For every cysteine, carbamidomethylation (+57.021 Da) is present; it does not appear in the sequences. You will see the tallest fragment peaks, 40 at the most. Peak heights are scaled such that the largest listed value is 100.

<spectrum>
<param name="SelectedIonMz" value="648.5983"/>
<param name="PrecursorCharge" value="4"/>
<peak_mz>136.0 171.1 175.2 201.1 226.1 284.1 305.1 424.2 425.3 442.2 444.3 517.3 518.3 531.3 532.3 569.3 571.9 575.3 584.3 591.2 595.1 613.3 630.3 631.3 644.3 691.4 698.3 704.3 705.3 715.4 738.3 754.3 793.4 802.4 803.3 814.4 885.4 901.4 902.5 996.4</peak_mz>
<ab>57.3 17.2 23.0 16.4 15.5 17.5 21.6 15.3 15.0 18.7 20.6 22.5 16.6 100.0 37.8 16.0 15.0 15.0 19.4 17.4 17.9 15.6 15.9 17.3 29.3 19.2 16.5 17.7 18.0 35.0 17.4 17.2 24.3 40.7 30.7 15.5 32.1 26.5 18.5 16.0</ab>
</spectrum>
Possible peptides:
#1 AAFDLLLSRPENTYVVSAIPEGTK (90%)
Modified residues: none
Elemental formula: C117H187N29O37
Theoretical neutral mass: 2590.3643 Da
Cleavages seen: 8 of 23
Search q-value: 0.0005
From protein: GerMN domain-containing protein (Tery_1316, Q116D4)
Position in protein: 127-150
Organism: Trichodesmium erythraeum
Residues whose order the peaks leave open: A1-L6, L7-P10, E11-V15, P20-E21, G22-K24
Assignments:
y3 305.1
y5 531.3
y6 644.3
y7 715.4
y8 802.4
y9 901.4
y14²⁺ 754.3
b6 631.3
y7-NH3 698.3
b6-H2O 613.3
immonium Y 136.0
y5 M+1 532.3
y9 M+1 902.5

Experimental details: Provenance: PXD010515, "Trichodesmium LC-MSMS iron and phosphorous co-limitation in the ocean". Species sampled: Trichodesmium erythraeum IMS101. Experimental condition: strain: IMS101. The peptides come from proteins digested with trypsin. Source instrument: Orbitrap Fusion. MS2 resolution: low (0.5 m/z tolerance).